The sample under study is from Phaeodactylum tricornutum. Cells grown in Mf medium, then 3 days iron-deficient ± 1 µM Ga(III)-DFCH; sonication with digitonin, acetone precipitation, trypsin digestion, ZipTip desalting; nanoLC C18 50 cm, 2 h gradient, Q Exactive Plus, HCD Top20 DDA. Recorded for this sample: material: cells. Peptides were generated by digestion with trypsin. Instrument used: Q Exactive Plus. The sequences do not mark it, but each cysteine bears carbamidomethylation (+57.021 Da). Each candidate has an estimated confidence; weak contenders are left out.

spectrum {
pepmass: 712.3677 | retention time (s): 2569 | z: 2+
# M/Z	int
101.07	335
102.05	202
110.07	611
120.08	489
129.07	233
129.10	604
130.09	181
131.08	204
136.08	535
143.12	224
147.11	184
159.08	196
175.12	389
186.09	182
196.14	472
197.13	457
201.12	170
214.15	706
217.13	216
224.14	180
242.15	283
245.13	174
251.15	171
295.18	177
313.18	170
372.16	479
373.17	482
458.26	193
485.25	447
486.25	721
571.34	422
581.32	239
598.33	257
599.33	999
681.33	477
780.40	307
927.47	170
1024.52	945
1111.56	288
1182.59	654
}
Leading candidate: QIASPFVSYQQR (99%)
Mods: none
Formula: C64H98N18O19
Theoretical neutral mass: 1422.7256 Da
Intensity explained: 47%
Cleavages seen: 7 of 11
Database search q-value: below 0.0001
Observed mass: 1422.721 Da
Annotated peaks: 101.07 (a(1)), 120.08 (immonium F), 131.08 (internal AS-CO), 136.08 (immonium Y), 159.08 (internal AS), 175.12 (y(1)), 214.15 (a(2)), 217.13 (internal PF-CO), 224.14 (b(2)-H2O), 242.15 (b(2)), 245.13 (internal PF), 295.18 (b(3)-H2O), 313.18 (b(3)), 681.33 (y(5)), 780.40 (y(6)), 927.47 (y(7)), 1024.52 (y(8)), 1111.56 (y(9)), 1182.59 (y(10))